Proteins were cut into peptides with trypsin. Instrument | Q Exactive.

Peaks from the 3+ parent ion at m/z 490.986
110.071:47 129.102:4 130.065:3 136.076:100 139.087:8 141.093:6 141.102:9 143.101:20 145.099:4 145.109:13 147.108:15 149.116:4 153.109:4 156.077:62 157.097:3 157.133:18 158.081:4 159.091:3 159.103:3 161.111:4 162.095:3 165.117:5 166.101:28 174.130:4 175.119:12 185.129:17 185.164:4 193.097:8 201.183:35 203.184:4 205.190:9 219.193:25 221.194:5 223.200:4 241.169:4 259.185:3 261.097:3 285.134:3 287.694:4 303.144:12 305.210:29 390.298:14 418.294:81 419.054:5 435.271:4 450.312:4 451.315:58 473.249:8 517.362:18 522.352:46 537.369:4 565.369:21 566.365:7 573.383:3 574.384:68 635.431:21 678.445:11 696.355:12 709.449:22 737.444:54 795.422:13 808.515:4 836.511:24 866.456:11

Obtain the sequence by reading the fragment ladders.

Neutral precursor mass: 1469.936 Da, from m/z 490.986 at charge 3+.

The y-ion series, read from the C-terminus, with a start of 19.018 (water plus a proton):
y1 451.315: +432.297 = K(+304.21)
y2 522.352: +71.037 = A
y3 635.431: +113.079 = L/I
The last y ion falls 835.51 short of MH+, which corresponds to a gap of unknown composition

b ions: N-terminus first, starting mass one proton (1.007):
b1 418.294: +417.287 = L/I with the terminal +304.21
b2 517.362: +99.068 = V
b3 574.384: +57.022 = G
b4 737.444: +163.060 = Y
b5 836.511: +99.067 = V
MH+ less water exceeds the last b ion by 616.42, corresponding to a gap of unknown composition

The matched peptide is (itraq8)-IVGYVLAK(itraq8), calculated mass 1469.943 Da. The ladders do not distinguish L from I.

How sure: 99%
What each peak is: 129.10 is internal VG-CO; 136.08 is imm. Y; 157.10 is internal VG; 157.13 is internal LA-CO; 185.13 is internal LA; 305.21 is whole tag; 390.30 is a1; 418.29 is b1; 451.32 is y1; 517.36 is b2; 522.35 is y2; 574.38 is b3; 635.43 is y3; 709.45 is a4; 737.44 is b4; 808.52 is a5; 836.51 is b5